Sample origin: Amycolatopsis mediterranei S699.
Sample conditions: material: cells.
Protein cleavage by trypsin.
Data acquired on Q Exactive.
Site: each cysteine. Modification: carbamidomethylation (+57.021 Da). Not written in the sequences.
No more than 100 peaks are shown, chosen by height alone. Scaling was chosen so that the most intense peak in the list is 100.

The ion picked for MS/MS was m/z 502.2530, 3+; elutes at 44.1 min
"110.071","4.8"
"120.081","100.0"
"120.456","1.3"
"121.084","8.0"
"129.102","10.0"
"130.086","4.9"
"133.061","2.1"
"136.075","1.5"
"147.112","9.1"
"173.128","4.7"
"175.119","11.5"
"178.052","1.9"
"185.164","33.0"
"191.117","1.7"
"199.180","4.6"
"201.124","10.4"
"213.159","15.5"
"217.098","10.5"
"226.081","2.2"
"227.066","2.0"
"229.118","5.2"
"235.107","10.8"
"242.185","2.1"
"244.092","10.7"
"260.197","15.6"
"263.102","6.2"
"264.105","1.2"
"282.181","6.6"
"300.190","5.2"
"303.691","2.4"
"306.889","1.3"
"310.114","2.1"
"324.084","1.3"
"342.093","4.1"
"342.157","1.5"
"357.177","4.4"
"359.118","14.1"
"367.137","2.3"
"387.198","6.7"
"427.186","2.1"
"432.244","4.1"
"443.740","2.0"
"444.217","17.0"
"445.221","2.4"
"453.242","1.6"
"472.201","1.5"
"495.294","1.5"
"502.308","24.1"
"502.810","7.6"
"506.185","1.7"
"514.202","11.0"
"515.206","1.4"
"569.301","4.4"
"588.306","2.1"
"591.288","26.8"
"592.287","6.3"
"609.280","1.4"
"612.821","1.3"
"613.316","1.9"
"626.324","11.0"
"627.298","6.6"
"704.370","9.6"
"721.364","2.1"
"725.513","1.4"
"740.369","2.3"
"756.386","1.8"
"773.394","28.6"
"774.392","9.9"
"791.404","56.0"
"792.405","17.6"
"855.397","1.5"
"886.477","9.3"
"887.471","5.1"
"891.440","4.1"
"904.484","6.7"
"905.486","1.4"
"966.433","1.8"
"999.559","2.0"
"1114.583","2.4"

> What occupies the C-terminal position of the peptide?
Lysine (K)

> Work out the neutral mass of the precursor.
From (m/z − 1.00728) × 3 we get 1503.737 Da.

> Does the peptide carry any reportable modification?
No modifications to list.

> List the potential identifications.
FDQDLIFGHGDLK
Chance of being right: 99%

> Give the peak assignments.
110.071 = imm. H, 120.081 = imm. F, 121.084 = imm. F M+1, 129.102 = y1-18, 130.086 = y1-17, 147.112 = y1, 201.124 = int(DL-28), 229.118 = int(DL), 235.107 = a2, 242.185 = y2-18, 244.092 = int(DQ), 260.197 = y2, 263.102 = b2, 264.105 = b2 M+1, 310.114 = int(HGD), 342.157 = int(FGH), 357.177 = int(QDL), 359.118 = int(DQD), 367.137 = int(GHGD), 387.198 = y7^2+, 432.244 = y4, 443.740 = y8^2+, 472.201 = int(DQDL), 506.185 = b4, 569.301 = y5, 612.821 = y11-18^2+, 613.316 = y11-17^2+, 626.324 = y6, 773.394 = y7, 774.392 = y7 M+1, 886.477 = y8, 999.559 = y9, 1114.583 = y10